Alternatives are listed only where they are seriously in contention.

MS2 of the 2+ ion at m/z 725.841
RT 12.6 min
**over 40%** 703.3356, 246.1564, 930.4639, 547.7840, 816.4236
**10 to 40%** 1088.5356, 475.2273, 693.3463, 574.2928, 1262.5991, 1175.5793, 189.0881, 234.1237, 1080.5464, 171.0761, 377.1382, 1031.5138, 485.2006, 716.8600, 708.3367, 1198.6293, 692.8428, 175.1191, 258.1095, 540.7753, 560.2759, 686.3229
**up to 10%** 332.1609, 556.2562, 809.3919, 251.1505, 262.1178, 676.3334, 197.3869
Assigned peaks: 171.0761 = b2-18 | 175.1191 = y1 | 189.0881 = b2 | 246.1564 = y2 | 258.1095 = b3-18 | 475.2273 = y4 | 574.2928 = y5 | 703.3356 = y6 | 816.4236 = y7 | 930.4639 = y8 | 1031.5138 = y9 | 1088.5356 = y10 | 1262.5991 = y12
Peptide: TSSSGTNIEVNDAR
How sure: tentative, 50%
Alternatives: TSSSGTNLEVNDAR [tentative, 50%]
Mass alone cannot separate the I and L versions.
Observed mass: 1449.667 Da

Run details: Species of origin: Nicotiana benthamiana. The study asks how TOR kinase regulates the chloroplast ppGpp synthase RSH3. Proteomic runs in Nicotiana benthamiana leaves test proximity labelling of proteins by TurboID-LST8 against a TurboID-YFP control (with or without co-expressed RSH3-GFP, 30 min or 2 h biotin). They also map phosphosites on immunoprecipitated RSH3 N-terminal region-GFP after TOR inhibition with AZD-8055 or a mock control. Sample conditions: material: leaf; treatment: AZD-8055 (TOR inhibitor); dose: 10 µM. The enzyme used for digestion was trypsin. Instrument: Q Exactive (fragmentation by HCD).